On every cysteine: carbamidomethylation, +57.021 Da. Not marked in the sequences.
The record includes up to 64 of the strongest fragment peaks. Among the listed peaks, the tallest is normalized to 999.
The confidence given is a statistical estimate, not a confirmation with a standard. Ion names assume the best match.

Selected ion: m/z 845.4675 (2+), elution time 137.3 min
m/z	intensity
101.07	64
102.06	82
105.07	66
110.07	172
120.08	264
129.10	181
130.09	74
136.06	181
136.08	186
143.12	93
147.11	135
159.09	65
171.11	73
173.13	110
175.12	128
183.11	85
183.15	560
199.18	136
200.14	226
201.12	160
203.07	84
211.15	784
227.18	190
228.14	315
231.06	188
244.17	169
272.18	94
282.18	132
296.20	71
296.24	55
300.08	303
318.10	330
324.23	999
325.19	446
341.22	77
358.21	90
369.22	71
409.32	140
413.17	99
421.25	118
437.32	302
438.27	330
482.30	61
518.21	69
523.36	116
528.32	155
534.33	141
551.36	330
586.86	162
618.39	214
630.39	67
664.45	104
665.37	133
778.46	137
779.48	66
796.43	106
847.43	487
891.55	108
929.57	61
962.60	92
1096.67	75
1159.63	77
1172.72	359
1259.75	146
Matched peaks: 110.07 = H immonium, 129.10 = y1-H2O, 130.09 = y1-NH3, 147.11 = y1, 203.07 = a2, 231.06 = b2, 244.17 = y2, 282.18 = int(PLA), 300.08 = b3-H2O, 318.10 = b3, 325.19 = int(INP), 358.21 = y3, 369.22 = int(SPLA), 413.17 = b4-H2O, 518.21 = b5, 528.32 = y5, 586.86 = y11^2, 630.39 = y12^2, 665.37 = y6, 778.46 = y7, 891.55 = y8, 1172.72 = y11, 1259.75 = y12
Top hit: DDSLSPLAILHGINPK
Confidence: very high
Mods: none
Elemental formula: C75H124N20O24
Theoretical neutral mass: 1688.9097 Da
Intensity explained: 33%
Cleavages seen: 11 of 15
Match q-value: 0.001
Protein match: Trans-hexaprenyltranstransferase (CAALFM_CR00570WA, A0A1D8PRR4)
Protein's organism: Candida albicans
Specificity: one end was not made by the enzyme
Stretches of unproven order: P6-A8, G12-I13

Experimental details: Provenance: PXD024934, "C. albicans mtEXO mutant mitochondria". Biological source: Candida albicans. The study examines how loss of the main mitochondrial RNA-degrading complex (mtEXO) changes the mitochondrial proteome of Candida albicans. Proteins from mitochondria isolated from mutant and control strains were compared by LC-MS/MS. The sample: material: isolated mitochondria; extract: FASP trypsin digest. The protease used was trypsin. Tandem mass spectra were obtained on LTQ Orbitrap Elite by means of HCD fragmentation.